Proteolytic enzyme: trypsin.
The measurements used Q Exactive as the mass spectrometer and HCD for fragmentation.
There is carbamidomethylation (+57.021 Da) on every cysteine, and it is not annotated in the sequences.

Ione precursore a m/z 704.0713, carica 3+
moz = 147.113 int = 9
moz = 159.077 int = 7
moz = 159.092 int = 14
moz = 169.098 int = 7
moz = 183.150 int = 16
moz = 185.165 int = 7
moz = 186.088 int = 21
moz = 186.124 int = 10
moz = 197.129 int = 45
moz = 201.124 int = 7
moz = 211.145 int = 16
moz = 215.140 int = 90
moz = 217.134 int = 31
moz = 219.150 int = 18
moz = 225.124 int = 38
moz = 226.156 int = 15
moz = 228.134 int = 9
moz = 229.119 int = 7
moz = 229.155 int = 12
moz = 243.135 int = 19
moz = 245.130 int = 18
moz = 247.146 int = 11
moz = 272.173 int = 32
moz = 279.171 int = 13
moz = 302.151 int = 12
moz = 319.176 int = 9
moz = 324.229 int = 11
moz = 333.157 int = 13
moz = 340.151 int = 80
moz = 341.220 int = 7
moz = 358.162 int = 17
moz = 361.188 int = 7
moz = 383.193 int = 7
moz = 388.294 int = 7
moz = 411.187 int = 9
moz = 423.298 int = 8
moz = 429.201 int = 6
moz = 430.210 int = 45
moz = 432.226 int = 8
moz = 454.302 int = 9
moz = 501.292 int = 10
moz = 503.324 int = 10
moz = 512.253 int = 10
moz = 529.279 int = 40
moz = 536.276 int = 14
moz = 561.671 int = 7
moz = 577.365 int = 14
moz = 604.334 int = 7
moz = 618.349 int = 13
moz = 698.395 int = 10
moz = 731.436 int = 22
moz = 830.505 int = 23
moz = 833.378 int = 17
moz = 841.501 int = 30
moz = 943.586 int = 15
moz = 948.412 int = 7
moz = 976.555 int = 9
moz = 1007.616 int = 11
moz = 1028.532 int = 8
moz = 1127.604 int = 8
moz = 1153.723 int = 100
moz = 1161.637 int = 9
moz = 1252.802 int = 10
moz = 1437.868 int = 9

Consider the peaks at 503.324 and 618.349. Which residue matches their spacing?
Difference 115.025, in line with aspartate (D) (residue mass 115.027).

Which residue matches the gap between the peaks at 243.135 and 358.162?
Gap 115.027: aspartate (D), residue mass 115.027.

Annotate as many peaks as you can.
y10 (1153.723), a2 (215.140), b3-18 (340.151), internal-VP (197.129), internal-PFGQ (430.210), internal-PFGQV (529.279), b2-18 (225.124), internal-PF-28 (217.134), y15^2 (841.501), y7 (830.505), y6 (731.436), internal-GQ (186.088), b2 (243.135), internal-PF (245.130), b3 (358.162), internal-PL-28 (183.150), internal-PL (211.145), y8 (943.586), y10^2 (577.365), y5 (618.349), internal-FGQ (333.157), internal-PFG (302.151), internal-PLL (324.229), p-17^3 (698.395), y4 (503.324), y11 (1252.802), y1 (147.113), internal-QV (228.134), b4-18 (411.187), y13 (1437.868), internal-FGQV (432.226), internal-VPLL (423.298), internal-AP (169.098), y3 (388.294), internal-ID-28 (201.124), internal-ID (229.119), b4 (429.201)

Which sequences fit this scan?
EIDAPFGQVPLLVIDDKIK - 0.99

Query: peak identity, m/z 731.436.
Peak at m/z 731.436, assigned y6: the last 6 residues (IDDKIK), charge 1+.

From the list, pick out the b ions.
b2, b3 and b4.